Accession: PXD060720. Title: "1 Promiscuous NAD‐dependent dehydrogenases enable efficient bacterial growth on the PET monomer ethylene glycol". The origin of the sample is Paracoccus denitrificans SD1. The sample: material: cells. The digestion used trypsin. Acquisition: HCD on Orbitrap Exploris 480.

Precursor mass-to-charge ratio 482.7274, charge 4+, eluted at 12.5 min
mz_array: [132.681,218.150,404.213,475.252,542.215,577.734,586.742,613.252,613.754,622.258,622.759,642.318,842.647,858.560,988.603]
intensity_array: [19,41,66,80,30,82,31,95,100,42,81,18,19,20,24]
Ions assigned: 218.150 y2; 404.213 y4; 475.252 y5; 542.215 b10-H2O++; 577.734 b11-H2O++; 586.742 b11++; 613.252 b12-H2O++; 613.754 b12-H2O++ M+1; 622.258 b12++
What it could be: {"ESDHAHETHGAAPLAGEAK": "90%"}
PTMs: none | Error: -0.8 ppm | Intensity explained: 76% | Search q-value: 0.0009 | Source protein: Na+/solute symporter (Pden_4529, A1BAP9) | Protein positions: 506-524 | Species: Paracoccus denitrificans | Measured neutral mass: 1926.880 Da | Order not fixed by the main ion series: E1-A11, P13-L14, G16-E17, A18-K19